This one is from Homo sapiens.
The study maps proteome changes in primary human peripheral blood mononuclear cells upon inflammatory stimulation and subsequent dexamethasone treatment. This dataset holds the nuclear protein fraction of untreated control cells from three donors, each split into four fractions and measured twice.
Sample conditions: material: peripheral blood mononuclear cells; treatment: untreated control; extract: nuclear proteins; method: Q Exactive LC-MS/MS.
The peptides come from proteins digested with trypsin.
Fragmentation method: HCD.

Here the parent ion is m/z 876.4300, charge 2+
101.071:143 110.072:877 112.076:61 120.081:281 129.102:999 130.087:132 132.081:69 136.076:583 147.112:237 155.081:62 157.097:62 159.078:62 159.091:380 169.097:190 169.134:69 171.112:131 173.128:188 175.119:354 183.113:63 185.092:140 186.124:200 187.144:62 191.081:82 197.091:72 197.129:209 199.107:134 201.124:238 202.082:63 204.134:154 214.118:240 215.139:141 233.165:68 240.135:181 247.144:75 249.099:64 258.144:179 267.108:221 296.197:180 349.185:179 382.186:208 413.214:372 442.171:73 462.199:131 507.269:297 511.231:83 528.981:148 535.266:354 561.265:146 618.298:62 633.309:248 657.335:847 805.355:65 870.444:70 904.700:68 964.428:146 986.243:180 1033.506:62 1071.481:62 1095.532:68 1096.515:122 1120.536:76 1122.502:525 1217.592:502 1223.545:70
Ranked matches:
1. KGYWPSYNVPFHEK [99%]
Formula: C85H114N20O21 | Calculated monoisotopic mass: 1750.8467 Da | Intensity explained: 66% | Bonds covered: 9 of 13 | Source protein: Phospholipase B-like 1 (PLBD1, Q6P4A8) | Location: 395-408 | Measured neutral mass: 1750.845 Da | Order not shown by the fragments: K1-G2, N8-V9, P10-F11, H12-E13
Peak labels: [(110.072, "immonium H"), (120.081, "immonium F"), (129.102, "y1-18"), (130.087, "y1-17"), (136.076, "immonium Y"), (147.112, "y1"), (157.097, "int. PS-28"), (159.091, "immonium W"), (169.097, "b2-17"), (169.134, "int. VP-28"), (185.092, "int. PS"), (186.124, "b2"), (197.129, "int. VP"), (214.118, "int. NV"), (249.099, "int. HE-18"), (258.144, "y2-18"), (267.108, "int. HE"), (349.185, "b3"), (382.186, "int. PFH"), (413.214, "y3"), (462.199, "int. PSYN"), (507.269, "a4"), (511.231, "int. PFHE"), (535.266, "b4"), (561.265, "int. PSYNV"), (657.335, "y5"), (870.444, "y7"), (1033.506, "y8"), (1095.532, "b9"), (1120.536, "y9"), (1217.592, "y10")]